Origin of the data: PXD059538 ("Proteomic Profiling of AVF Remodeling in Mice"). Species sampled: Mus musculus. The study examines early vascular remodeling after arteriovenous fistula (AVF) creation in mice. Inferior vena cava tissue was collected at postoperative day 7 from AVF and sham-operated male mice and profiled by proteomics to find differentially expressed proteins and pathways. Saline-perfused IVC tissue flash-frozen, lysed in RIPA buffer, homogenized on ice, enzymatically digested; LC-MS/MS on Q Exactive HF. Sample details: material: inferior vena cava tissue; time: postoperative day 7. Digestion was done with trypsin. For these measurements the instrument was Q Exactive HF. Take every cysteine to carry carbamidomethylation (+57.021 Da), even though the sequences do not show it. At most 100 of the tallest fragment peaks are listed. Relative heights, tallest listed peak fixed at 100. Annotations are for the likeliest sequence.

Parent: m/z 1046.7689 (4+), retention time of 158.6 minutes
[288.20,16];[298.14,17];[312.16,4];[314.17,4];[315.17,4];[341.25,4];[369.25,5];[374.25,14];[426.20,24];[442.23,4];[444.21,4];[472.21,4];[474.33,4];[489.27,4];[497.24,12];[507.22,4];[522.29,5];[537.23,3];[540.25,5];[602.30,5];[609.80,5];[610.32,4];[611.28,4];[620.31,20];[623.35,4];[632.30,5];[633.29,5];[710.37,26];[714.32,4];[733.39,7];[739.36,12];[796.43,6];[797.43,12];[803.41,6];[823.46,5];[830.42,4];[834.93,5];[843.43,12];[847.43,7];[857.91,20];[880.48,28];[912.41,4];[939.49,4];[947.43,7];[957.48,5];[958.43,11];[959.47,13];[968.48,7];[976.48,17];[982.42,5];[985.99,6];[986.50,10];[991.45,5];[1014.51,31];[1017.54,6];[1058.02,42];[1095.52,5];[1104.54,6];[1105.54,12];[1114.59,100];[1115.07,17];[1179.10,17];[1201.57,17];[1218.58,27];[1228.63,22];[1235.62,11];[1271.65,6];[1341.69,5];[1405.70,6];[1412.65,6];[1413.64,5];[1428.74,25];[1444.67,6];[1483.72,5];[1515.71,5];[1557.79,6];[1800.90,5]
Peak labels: {"y4+": 522.29, "y5+": 623.35, "y6+": 710.37, "y7+": 823.46, "y8+": 880.48, "y9+": 1017.54, "y10+": 1114.59, "y11+": 1228.63, "y12+": 1341.69, "y13+": 1428.74, "y14+": 1557.79, "y15++": 843.43, "y16+": 1800.90, "y17++": 957.48, "y18++": 985.99, "y19++": 1014.51, "y20++": 1058.02, "y22++": 1179.10, "y23++": 1235.62, "y28++": 1483.72, "b3+": 374.25, "b5+": 620.31, "b6+": 733.39, "b7+": 847.43, "b8+": 976.48, "b9+": 1104.54, "b10+": 1218.58, "b12+": 1444.67, "b13+": 1515.71, "y15-NH3++": 834.93, "b5-H2O+": 602.30, "b7-NH3+": 830.42, "b8-NH3+": 959.47, "b10-NH3+": 1201.57, "int PEA": 298.14, "int ALE": 314.17, "int SLN": 315.17, "int PEAQ": 426.20, "int QALE": 442.23, "int ESLN": 444.21, "int PEAQA": 497.24, "int FLMD": 507.22, "int PEAQAL": 610.32}
Sequence: IFLMDLNEQNPEAQALEISGGLDQESLNPHGISTFIDK
Estimated confidence: 99%
Calculated monoisotopic mass: 4183.0420 Da; Precursor mass error: +1.1 ppm; Backbone bonds with an ion: 28 of 37; Protein match: Serum paraoxonase/lactonase 3 (Pon3, Q62087); Protein positions: 85-122; Protein's organism: Mus musculus; Stretches of unproven order: I1-L3, M4-D5, P11-E12, Q14-A15, E17-I18, F35-K38